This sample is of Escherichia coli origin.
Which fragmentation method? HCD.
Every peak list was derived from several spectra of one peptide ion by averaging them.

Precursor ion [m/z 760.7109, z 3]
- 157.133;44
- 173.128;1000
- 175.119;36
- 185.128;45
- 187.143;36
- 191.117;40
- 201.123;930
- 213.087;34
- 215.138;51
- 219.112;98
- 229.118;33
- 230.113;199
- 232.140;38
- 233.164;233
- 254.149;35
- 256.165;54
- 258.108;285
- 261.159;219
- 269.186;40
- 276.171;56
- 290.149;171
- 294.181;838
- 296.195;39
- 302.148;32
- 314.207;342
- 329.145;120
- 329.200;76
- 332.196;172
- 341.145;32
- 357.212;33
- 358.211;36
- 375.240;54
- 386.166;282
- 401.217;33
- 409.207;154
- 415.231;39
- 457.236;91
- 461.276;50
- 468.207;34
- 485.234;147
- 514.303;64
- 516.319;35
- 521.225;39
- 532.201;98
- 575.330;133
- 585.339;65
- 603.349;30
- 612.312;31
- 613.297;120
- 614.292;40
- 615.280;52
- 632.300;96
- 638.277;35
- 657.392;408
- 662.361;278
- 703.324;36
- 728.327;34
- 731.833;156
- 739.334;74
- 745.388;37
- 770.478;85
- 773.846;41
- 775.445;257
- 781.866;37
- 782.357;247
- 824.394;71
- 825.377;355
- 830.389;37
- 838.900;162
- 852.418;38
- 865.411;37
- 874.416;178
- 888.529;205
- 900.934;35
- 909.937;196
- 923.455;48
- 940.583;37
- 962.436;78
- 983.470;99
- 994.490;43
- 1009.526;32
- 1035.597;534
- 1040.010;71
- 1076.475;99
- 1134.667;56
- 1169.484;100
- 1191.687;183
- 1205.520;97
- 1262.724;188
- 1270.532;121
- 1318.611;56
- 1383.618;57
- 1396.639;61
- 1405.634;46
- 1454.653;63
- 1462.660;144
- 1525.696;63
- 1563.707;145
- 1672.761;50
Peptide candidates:
- TVLFAALTGSLEN[Deamidated]HPDGFN[Deamidated]FK (99%)
Molecular formula: C105H154N24O33
Calculated monoisotopic mass: 2279.1110 Da
Share of listed intensity explained: 38%
Protein: Inhibitor of vertebrate lysozyme (ivy, P0AD59)
Location: 137-157
Organism: Escherichia coli
Assignments:
| m/z | ion |
|---|---|
| 294.181 | y2 |
| 409.207 | y3 |
| 613.297 | y5 |
| 728.327 | y6 |
| 825.377 | y7 |
| 962.436 | y8 |
| 201.123 | b2 |
| 314.207 | b3 |
| 461.276 | b4 |
| 603.349 | b6 |
| 276.171 | y2-H2O |
| 773.846 | y14-H2O 2+ |
| 830.389 | y15-H2O 2+ |
| 296.195 | b3-H2O |
| 514.303 | b5-H2O |
| 585.339 | b6-H2O |
| 173.128 | a2 |
| 256.165 | internal-AAL |
| 290.149 | internal-FAA |
| 332.196 | internal-LFA |
| 357.212 | internal-AALT |
| 532.201 | internal-PDGFN[Deamidated] |
| 614.292 | y5 isotope |